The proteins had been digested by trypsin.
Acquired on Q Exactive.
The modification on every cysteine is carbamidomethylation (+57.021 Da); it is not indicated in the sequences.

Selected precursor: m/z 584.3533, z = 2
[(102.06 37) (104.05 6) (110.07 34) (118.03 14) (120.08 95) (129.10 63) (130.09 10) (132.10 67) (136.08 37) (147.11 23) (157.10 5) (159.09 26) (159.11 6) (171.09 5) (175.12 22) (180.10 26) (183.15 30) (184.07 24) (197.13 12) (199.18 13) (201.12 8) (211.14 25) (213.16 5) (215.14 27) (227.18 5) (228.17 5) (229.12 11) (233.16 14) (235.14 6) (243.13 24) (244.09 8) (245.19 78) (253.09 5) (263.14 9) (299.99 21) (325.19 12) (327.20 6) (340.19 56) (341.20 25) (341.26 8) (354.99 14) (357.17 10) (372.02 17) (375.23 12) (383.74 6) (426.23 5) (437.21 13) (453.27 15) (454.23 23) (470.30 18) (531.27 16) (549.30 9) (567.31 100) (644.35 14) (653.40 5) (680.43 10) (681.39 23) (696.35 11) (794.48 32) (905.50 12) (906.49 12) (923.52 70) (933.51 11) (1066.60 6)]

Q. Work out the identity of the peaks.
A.
y1 +L: 132.10
y2 +L: 245.19
b2 +KV: 228.17
b3 +I: 341.26
b4 +E: 470.30
b6 +NP: 681.39
b6^2: 341.20
b7 +L: 794.48
b8 +E: 923.52
y2-18: 227.18
b2-17: 211.14
b4-17: 453.27
b5-17: 567.31
b8-18: 905.50
b8-17: 906.49
a6: 653.40
internal NPL: 325.19
internal PLE: 340.19
internal IEN: 357.17
internal IENP: 454.23
imm. E: 102.06

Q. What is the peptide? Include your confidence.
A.
* KVIENPLELL - 99%

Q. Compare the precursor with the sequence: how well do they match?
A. The theoretical m/z is 584.3528, which gives an error of +0.8 ppm.